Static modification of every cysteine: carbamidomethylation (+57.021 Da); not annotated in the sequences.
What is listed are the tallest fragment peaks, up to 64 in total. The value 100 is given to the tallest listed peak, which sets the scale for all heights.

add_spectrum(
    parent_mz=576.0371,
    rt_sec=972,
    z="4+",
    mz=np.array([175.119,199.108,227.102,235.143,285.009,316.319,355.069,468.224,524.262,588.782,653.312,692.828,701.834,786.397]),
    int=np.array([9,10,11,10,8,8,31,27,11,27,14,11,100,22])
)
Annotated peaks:
175.119  y1
524.262  y10^2
588.782  y11^2
653.312  y12^2
701.834  y13^2
468.224  y13^3
786.397  b8
692.828  y13-18^2
199.108  int(TP)
227.102  int(PE)
Possible identities:
* SPSKTPSTIPEESETGVEGGRR, probability 0.90
PTMs: none; Molecular formula: C94H157N29O38; Monoisotopic mass: 2300.1244 Da; Bond coverage: 6 of 21; Taxon: Caulobacter vibrioides; Neutral mass: 2300.119 Da

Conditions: Sample source (organism): Caulobacter vibrioides. Sample conditions: strain: NA1000 derivative; material: cells; extract: anti-FLAG co-immunoprecipitation after formaldehyde crosslinking. Proteolysis was carried out with trypsin. Fragmentation was carried out by HCD, with Q Exactive Plus as the instrument.